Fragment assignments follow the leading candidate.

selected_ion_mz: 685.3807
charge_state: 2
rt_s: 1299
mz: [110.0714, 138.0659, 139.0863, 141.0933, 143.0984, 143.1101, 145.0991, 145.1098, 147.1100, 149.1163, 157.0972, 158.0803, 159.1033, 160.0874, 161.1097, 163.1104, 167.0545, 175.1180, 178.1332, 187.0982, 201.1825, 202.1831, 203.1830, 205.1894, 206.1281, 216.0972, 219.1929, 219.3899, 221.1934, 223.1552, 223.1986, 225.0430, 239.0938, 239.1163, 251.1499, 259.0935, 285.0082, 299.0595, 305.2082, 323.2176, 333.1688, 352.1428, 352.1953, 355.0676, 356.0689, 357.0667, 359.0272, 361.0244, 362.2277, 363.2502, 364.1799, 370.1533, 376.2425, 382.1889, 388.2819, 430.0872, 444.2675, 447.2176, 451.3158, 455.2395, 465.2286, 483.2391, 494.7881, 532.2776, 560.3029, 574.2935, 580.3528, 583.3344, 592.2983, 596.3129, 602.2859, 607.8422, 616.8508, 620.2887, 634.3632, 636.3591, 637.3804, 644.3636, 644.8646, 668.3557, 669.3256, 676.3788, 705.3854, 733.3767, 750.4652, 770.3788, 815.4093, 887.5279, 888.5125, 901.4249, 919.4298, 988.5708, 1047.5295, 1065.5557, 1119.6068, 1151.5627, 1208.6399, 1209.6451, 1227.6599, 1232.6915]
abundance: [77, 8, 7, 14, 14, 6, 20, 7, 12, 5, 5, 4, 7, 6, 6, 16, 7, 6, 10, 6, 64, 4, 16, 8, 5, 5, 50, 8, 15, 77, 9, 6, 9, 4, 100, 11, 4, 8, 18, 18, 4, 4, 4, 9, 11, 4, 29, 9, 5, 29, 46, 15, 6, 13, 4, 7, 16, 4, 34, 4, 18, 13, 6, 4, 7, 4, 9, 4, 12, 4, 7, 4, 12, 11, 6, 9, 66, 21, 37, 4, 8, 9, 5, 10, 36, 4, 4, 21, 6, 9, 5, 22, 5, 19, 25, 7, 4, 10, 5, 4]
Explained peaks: 451.3158 (y1), 580.3528 (y2), 637.3804 (y3), 750.4652 (y4), 887.5279 (y5), 444.2675 (y5++), 988.5708 (y6), 494.7881 (y6++), 1119.6068 (y7), 560.3029 (y7++), 1232.6915 (y8), 616.8508 (y8++), 251.1499 (b2), 382.1889 (b3), 483.2391 (b4), 620.2887 (b5), 733.3767 (b6), 919.4298 (b8), 607.8422 (y8-H2O++), 364.1799 (b3-H2O), 465.2286 (b4-H2O), 602.2859 (b5-H2O), 901.4249 (b8-H2O), 223.1552 (a2), 455.2395 (a4), 592.2983 (a5), 705.3854 (a6), 676.3788 (precursor-H2O++), 352.1428 (int. MTH-H2O), 352.1953 (int. THL), 370.1533 (int. MTH), 110.0714 (Imm-H)
Interpretation: HLMTHLGEK(+304.21)
Estimated probability: 99%
PTMs: an iTRAQ 8-plex tag on K9 | Elemental formula: C53[13C]7H100N17[15N]O16S | Error: -1.6 ppm | Intensity explained: 49% | Cleavages seen: 8 of 8 | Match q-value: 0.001 | Observed mass: 1368.747 Da

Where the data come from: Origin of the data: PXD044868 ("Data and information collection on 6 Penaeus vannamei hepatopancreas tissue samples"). Sample from Penaeus vannamei. Proteins were cut into peptides with trypsin. Spectra from Q Exactive HF.